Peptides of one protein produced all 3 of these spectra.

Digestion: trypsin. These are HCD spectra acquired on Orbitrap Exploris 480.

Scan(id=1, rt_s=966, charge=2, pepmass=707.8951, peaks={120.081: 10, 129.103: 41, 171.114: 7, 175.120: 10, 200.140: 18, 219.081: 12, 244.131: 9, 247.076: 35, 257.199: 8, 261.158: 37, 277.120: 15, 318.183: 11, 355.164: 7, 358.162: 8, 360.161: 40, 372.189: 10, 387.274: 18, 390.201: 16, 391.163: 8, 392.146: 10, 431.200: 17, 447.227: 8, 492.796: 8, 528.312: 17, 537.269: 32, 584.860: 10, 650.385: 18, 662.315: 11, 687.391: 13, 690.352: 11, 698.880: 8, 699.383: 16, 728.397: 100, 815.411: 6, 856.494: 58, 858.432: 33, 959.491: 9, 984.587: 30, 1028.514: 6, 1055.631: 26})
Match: DMLAKKPEDVIR
Confidence: confident, 99%
Fragment annotation: 175.12: y1; 200.14: int. AK; 219.08: a2; 247.08: b2; 257.20: int. KK; 360.16: b3; 387.27: y3; 431.20: b4; 492.80: y8^2+; 584.86: y10^2+; 650.39: y11^2+; 687.39: b6; 699.38: precursor-NH3^2+; 728.40: y6; 856.49: y7; 984.59: y8; 1028.51: b9; 1055.63: y9

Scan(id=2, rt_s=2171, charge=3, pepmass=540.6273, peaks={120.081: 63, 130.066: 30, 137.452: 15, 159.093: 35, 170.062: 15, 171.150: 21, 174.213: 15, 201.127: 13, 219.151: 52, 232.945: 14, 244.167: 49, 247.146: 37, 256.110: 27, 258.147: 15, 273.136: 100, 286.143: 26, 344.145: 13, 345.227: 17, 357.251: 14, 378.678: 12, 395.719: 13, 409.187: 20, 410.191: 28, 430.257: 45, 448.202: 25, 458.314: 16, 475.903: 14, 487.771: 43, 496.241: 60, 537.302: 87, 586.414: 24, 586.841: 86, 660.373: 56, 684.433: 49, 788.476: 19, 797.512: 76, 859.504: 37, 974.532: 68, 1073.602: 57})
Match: NWFVVDASDKILGR
Confidence: confident, 99%
Fragment annotation: 120.08: imm F; 159.09: imm W; 219.15: int. FV-CO; 247.15: int. FV; 273.14: a2; 286.14: int. VDA; 345.23: y3; 430.26: y8^2+; 448.20: b3; 458.31: y4; 487.77: y9^2+; 537.30: y10^2+; 586.41: y5; 586.84: y11^2+; 660.37: y12^2+; 788.48: y7; 859.50: y8; 974.53: y9; 1073.60: y10

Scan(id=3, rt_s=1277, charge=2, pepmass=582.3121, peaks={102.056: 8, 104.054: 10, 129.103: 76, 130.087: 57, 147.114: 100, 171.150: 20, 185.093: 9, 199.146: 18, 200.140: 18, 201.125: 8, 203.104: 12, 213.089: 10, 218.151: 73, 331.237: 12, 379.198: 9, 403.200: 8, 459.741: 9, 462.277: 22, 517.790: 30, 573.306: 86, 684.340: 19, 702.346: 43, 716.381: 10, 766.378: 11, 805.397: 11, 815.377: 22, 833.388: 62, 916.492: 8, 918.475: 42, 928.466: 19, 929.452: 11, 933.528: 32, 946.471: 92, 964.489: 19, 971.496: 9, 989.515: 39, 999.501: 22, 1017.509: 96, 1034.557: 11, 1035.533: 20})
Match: ETSLRDMLAK
Confidence: confident, 99%
Fragment annotation: 102.06: a1; 104.05: imm M; 129.10: y1-H2O; 130.09: y1-NH3; 147.11: y1; 200.14: y2-H2O; 201.13: y2-NH3; 203.10: a2; 213.09: b2-H2O; 218.15: y2; 331.24: y3; 462.28: y4; 517.79: y9^2+; 573.31: precursor-H2O^2+; 684.34: b6-H2O; 702.35: b6; 716.38: y6-NH3; 805.40: a7; 815.38: b7-H2O; 833.39: b7; 916.49: y8-NH3; 918.48: a8; 928.47: b8-H2O; 929.45: b8-NH3; 933.53: y8; 946.47: b8; 989.52: a9; 999.50: b9-H2O; 1017.51: b9

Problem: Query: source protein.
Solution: Large ribosomal subunit protein uL13 (rplM, A0A4P6HM15, Solidesulfovibrio carbinolicus).

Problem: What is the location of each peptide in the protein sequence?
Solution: NWFVVDASDKILGR (14-27), ETSLRDMLAK (86-95), DMLAKKPEDVIR (91-102).

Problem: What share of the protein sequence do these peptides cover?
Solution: The protein has 142 residues and they cover 31 of them (22%).